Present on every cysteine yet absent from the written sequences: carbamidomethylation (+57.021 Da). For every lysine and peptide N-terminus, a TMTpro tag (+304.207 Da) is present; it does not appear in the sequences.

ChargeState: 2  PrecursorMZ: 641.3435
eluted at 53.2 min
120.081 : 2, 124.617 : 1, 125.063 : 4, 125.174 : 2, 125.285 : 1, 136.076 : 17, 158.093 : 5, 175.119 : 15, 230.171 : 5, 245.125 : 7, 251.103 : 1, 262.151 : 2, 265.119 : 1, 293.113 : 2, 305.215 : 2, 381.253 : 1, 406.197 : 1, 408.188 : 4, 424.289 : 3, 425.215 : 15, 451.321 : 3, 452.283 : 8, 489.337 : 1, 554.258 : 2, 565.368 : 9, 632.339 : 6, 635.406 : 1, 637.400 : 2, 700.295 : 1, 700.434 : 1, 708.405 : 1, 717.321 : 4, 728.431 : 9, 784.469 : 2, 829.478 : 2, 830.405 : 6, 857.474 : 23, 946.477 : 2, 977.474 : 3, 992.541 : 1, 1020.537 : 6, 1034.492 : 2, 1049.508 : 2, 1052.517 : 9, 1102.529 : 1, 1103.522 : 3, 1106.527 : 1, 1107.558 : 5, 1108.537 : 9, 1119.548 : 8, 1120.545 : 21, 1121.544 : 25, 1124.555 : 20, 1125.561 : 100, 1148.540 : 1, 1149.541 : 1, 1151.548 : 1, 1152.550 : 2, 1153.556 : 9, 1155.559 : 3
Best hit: FLYEYSR
Reliability: 0.98
Precursor error: -0.1 ppm
Explained intensity: 37%
Bonds covered: 6 of 6
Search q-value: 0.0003
Precursor neutral mass: 1280.672 Da
Termini: one end was not made by the enzyme
Order not fixed by the main ion series: none
Annotation: [(120.081, "imm(F)"), (136.076, "imm(Y)"), (158.093, "y1-NH3"), (175.119, "y1"), (245.125, "y2-NH3"), (262.151, "y2"), (305.215, "tag ion"), (406.197, "internal LYE"), (408.188, "y3-NH3"), (424.289, "a1"), (425.215, "y3"), (452.283, "b1"), (554.258, "y4"), (565.368, "b2"), (632.339, "prec-H2O^2"), (700.295, "y5-NH3"), (700.434, "a3"), (717.321, "y5"), (728.431, "b3"), (829.478, "a4"), (830.405, "y6"), (857.474, "b4"), (992.541, "a5"), (1020.537, "b5")]

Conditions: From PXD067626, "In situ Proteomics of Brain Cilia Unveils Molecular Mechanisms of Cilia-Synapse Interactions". Origin (species): Mus musculus. Sample details: extract: streptavidin-enriched biotinylated proteins; fraction: fraction 6. Proteins were cut into peptides with trypsin. The experiment used HCD for fragmentation.